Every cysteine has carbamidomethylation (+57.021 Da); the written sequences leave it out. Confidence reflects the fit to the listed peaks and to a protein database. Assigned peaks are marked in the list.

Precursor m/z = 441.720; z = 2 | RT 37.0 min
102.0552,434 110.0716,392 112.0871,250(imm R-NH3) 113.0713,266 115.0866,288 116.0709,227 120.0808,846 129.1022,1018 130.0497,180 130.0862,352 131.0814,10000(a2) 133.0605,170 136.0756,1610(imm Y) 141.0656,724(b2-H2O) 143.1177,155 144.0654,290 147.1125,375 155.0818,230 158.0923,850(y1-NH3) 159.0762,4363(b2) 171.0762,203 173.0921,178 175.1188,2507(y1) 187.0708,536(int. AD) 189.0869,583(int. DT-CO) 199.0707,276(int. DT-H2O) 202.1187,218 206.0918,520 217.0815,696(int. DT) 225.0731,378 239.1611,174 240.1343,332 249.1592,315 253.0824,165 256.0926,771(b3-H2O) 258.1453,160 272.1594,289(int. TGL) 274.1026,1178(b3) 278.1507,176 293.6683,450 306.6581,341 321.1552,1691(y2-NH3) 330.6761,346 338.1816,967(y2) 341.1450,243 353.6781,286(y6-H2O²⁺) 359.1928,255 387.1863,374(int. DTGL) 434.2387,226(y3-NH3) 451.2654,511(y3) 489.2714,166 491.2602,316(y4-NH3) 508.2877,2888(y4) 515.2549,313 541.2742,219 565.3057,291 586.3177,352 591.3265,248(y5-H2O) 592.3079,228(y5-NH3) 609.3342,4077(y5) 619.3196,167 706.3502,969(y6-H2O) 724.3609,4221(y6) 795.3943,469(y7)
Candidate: SADTGLYR 99%
Modified residues: none
Formula: C37H59N11O14
Calculated mass: 881.4243 Da
Explained intensity: 79%
Bonds covered: 7 of 7

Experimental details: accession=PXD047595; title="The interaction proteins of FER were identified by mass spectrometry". Sample origin: Arabidopsis thaliana. Conditions of this sample: genotype: FER-GFP transgenic; treatment: FER-GFP pull-down. Digestion: trypsin. Instrument: Q Exactive Plus (fragmentation by HCD).